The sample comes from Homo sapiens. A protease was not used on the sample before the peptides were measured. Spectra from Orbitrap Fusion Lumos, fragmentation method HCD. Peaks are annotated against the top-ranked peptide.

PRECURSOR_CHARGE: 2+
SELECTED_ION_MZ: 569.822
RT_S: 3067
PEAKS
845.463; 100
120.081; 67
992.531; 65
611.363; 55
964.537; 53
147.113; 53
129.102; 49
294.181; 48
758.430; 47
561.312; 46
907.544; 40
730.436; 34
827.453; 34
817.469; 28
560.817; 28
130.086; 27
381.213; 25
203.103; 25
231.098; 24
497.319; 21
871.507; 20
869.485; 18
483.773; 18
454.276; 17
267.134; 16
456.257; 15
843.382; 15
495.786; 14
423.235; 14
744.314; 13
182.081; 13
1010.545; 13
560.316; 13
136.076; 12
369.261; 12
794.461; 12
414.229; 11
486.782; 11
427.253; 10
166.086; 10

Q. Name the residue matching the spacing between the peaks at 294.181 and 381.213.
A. It works out to 87.032, which fits serine (S) (residue mass 87.032).

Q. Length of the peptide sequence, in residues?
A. Length: 9 residues.

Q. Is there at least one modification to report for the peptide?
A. No modification to report.

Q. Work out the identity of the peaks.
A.
120.081 imm F
129.102 y1-H2O+
130.086 y1-NH3+
147.113 y1+
294.181 y2+
369.261 b3+
381.213 y3+
414.229 b7-H2O++
423.235 b7++
497.319 b4+
560.817 prec-H2O++
561.312 prec-NH3++
611.363 b5+
730.436 a6+
758.430 b6+
817.469 a7+
827.453 b7-H2O+
845.463 b7+
964.537 a8+
992.531 b8+

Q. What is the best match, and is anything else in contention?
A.
1. RVLQNFSFK (99%)

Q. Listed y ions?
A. y1, y2 and y3.